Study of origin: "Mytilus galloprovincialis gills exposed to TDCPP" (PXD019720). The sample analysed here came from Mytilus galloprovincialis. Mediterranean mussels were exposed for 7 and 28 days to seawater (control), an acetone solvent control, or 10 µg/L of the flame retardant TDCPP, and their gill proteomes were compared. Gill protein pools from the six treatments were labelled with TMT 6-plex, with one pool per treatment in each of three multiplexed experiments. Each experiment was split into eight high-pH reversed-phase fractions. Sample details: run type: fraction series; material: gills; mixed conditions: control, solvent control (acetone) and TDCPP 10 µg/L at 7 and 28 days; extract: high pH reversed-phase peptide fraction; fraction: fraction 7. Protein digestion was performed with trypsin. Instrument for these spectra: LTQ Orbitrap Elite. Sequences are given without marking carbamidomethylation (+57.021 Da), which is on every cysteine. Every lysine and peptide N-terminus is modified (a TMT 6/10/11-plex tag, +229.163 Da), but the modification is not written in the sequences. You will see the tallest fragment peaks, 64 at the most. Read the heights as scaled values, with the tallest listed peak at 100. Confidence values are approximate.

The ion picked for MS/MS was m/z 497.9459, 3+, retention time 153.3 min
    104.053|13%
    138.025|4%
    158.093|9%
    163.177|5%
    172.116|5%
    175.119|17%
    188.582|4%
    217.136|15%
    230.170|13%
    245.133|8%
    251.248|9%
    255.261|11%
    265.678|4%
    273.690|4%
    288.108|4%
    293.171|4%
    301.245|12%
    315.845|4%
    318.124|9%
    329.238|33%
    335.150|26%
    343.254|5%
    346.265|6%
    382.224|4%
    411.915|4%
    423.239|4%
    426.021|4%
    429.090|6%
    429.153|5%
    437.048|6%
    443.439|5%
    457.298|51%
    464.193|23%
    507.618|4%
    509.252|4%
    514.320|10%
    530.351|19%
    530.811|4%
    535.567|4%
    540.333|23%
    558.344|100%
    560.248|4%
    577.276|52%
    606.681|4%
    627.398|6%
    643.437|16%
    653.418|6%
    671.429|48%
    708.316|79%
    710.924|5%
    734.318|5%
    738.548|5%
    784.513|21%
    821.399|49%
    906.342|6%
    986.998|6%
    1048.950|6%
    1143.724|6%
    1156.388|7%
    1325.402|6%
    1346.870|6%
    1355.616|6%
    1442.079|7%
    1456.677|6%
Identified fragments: {"104.053": "M immonium", "158.093": "y1-NH3", "175.119": "y1", "217.136": "int LM-CO", "230.170": "intact tag", "245.133": "int LM", "301.245": "a1", "318.124": "y2-NH3", "329.238": "b1", "335.150": "y2", "457.298": "b2", "464.193": "y3", "530.351": "a3", "540.333": "b3-H2O", "558.344": "b3", "560.248": "y4-NH3", "577.276": "y4", "643.437": "a4", "653.418": "b4-H2O", "671.429": "b4", "708.316": "y5", "784.513": "b5", "821.399": "y6"}
Ranked matches:
#1 VQTLLMIECR - 99%
PTMs: only the fixed ones | Molecular formula: C61[13C]4H115N16[15N]O18S2 | Precursor mass error: +0.5 ppm | Bonds covered: 9 of 9 | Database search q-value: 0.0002 | Source protein: Sodium/potassium-transporting ATPase subunit beta (MGAL_10B069418, A0A8B6G2E0) | Organism: Mytilus galloprovincialis | Measured neutral mass: 1490.816 Da | Order taken from the database: none